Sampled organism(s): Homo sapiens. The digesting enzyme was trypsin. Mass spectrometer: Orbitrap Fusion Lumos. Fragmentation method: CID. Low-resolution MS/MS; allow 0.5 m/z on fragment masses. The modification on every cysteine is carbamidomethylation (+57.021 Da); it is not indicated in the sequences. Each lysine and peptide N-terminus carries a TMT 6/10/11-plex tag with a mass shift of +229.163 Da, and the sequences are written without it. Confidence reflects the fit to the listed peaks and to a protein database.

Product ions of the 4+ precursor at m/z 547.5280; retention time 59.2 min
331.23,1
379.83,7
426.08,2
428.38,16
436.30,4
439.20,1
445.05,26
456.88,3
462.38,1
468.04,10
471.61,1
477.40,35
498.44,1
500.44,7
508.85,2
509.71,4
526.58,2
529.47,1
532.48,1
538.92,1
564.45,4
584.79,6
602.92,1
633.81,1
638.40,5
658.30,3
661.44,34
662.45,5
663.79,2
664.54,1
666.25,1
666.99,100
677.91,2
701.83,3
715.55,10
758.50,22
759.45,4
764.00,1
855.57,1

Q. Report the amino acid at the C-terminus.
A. Arginine, symbol R.

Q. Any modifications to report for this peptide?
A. None.

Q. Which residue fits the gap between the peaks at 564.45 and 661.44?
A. For a gap of 96.99, the match is proline (P), with residue mass 97.05.

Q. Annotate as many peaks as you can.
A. 436.30 = y3 +FNR, 564.45 = y4 +Q, 661.44 = y5 +P, 758.50 = y6 +P, 379.83 = y6(2+), 428.38 = y7(2+) +P, 456.88 = y8(2+) +G, 638.40 = b10(2+), 666.99 = b11(2+) +G, 445.05 = b11(3+), 715.55 = b12(2+) +P, 477.40 = b12(3+), 662.45 = y5 M+1, 759.45 = y6 M+1

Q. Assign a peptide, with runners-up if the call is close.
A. GMPNHIHMGAGPPPQFNR (very strong, 99%)

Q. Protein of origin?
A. Protein CASC3 (CASC3, O15234), residues 491 to 508.

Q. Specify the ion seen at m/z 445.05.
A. That's b11(3+) at m/z 445.05, in other words the first 11 residues (GMPNHIHMGAG), charge 3+.

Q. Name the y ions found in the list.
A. y3, y4, y5, y6, y7 and y8.

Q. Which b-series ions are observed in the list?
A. b10, b11 and b12.